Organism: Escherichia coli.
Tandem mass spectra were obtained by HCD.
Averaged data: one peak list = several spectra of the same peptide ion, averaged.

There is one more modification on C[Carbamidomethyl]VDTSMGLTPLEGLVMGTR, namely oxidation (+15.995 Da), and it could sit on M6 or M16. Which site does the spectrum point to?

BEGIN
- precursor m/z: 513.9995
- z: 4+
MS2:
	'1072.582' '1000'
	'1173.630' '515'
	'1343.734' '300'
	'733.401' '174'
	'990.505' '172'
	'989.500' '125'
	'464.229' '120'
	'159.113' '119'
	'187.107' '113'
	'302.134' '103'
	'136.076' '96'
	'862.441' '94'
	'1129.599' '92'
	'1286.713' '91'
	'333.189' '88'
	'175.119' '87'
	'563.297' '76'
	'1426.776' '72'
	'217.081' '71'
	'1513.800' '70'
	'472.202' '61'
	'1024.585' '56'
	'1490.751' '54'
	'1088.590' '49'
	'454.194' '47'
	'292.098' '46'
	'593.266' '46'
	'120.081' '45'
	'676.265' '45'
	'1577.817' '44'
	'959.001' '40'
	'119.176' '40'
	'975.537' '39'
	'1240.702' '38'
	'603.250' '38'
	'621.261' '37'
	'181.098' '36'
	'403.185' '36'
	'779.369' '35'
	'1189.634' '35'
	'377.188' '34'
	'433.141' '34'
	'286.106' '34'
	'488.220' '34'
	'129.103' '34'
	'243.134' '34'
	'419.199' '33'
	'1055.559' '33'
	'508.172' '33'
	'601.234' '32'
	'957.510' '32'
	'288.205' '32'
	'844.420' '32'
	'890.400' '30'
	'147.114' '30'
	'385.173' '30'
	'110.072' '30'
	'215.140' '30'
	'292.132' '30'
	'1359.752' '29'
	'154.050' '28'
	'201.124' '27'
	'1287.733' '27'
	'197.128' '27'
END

Take y10+ at 1072.582, y11+ at 1173.630 and y13+ at 1343.734: this evidence fits M6 and not M16. With the modification at M6, the peptide reads C[Carbamidomethyl]VDTSM[Oxidation]GLTPLEGLVMGTR.

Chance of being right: 98%
Fragment annotation:
175.12,y1+ +R
333.19,y3+ +GT
464.23,y4+ +M
563.30,y5+ +V
733.40,y7+ +GL
862.44,y8+ +E
975.54,y9+ +L
1072.58,y10+ +P
1173.63,y11+ +T
1286.71,y12+ +L
1343.73,y13+ +G
1577.82,y15+ +SM[Oxidation]
957.51,y9-H2O+
1055.56,y10-NH3+
1426.78,y14-CH4SO+
1513.80,y15-CH4SO+
197.13,int. LT-H2O
215.14,int. LT
217.08,int. DT
243.13,int. LE
292.10,int. SM[Oxidation]G
403.19,int. VDTS
419.20,int. M[Oxidation]GLT
1287.73,y12+ iso1